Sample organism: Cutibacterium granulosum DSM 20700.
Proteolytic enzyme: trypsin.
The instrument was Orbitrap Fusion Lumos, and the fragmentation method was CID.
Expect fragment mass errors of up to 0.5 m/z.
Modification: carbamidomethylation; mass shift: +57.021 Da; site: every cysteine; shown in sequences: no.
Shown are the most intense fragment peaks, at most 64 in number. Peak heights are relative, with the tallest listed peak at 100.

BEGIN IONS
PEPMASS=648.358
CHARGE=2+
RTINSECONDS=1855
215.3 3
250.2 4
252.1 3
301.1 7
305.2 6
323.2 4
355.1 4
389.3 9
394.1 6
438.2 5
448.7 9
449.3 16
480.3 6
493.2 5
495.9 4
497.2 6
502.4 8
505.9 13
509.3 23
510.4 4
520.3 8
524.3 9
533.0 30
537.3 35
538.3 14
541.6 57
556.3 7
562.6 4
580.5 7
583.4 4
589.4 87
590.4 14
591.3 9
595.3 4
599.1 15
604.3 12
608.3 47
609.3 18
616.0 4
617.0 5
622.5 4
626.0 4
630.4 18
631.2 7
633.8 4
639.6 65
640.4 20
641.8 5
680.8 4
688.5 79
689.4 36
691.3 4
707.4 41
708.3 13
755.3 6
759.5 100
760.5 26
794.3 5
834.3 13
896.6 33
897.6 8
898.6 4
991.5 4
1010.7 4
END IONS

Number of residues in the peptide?
The peptide is 12 residues long.

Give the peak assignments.
y7: 759.5
y5: 589.4
y6: 688.5
parent-H2O++: 639.6
y10++: 541.6
b6: 608.3
b7: 707.4
y6 isotope: 689.4
b5: 537.3
y8: 896.6
y7 isotope: 760.5
a5: 509.3
b6 isotope: 609.3
y11++: 599.1
b5 isotope: 538.3
y5 isotope: 590.4
y9++: 505.9
b7 isotope: 708.3
y8++: 448.7
y3: 389.3
y8 isotope: 897.6
y4: 502.4
b5-NH3: 520.3
b8: 794.3
y9: 1010.7
b10-NH3: 991.5
b2: 215.3

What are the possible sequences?
VDANHAVSLTIR (0.99)

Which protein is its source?
Uncharacterized protein (L860_05815, A0A9X5LTG3), residues 47 to 58 (other genes whose proteins hold it: 1).

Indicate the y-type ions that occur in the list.
y3, y4, y5, y6, y7, y8, y9, y10 and y11.